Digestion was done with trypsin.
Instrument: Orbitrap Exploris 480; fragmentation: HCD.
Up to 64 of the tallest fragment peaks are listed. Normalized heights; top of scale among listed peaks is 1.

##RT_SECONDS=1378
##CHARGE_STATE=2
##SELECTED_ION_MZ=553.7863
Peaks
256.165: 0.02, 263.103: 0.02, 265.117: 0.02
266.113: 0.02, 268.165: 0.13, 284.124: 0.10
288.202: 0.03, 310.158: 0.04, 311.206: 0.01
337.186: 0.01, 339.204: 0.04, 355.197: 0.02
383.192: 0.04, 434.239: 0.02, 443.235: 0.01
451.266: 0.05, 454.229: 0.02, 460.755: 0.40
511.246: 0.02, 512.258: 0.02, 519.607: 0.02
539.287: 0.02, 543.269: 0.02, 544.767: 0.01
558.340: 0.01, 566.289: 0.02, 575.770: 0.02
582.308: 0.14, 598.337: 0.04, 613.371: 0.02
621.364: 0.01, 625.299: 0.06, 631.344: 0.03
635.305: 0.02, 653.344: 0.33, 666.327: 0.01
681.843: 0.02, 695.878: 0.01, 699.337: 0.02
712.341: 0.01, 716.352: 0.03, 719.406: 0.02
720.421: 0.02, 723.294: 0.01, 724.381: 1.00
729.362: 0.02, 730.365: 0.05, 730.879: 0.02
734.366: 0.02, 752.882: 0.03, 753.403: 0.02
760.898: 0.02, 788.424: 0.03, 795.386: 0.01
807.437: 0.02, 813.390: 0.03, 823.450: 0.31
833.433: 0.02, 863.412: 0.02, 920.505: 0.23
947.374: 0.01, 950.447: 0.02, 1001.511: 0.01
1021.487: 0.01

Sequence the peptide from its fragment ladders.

Precursor record: m/z 553.7863 | charge 2+ | neutral mass 1105.558 Da.

y series, C-terminal residue first, counted from water plus a proton (19.018):
y2 288.202: +269.184 = a gap, perhaps L/I + R
y3 451.266: +163.064 = Y
y4 582.308: +131.042 = M
y5 653.344: +71.036 = A
y6 724.381: +71.037 = A
y7 823.450: +99.069 = V
y8 920.505: +97.055 = P
Difference between MH+ and the last y ion: 186.06 = a gap, perhaps W, or A + D, or E + G

In the b series, reading runs from the N-terminus and begins at a proton (1.007):
b? 284.124: +283.117 = a gap, perhaps P + W
b? 383.192: +99.068 = V
b? 454.229: +71.037 = A

The steps fix (186.06 Da)PVAAMY(269.184 Da), where a mass stands for residues that they leave open.

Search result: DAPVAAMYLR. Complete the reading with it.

DA weighs 186.064, for the gap of 186.06.
LR weighs 269.185, for the gap of 269.184.
Peptide mass: 1105.559 Da (calculated).

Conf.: 99%
Matched peaks:
- y2, 288.202
- y3, 451.266
- y4, 582.308
- y5, 653.344
- y6, 724.381
- y7, 823.450
- y8, 920.505
- y8 2+, 460.755
- b3, 284.124
- b4, 383.192
- b5, 454.229
- y3-NH3, 434.239
- b3-H2O, 266.113
- a4, 355.197
- internal APV, 268.165
- internal APVA, 339.204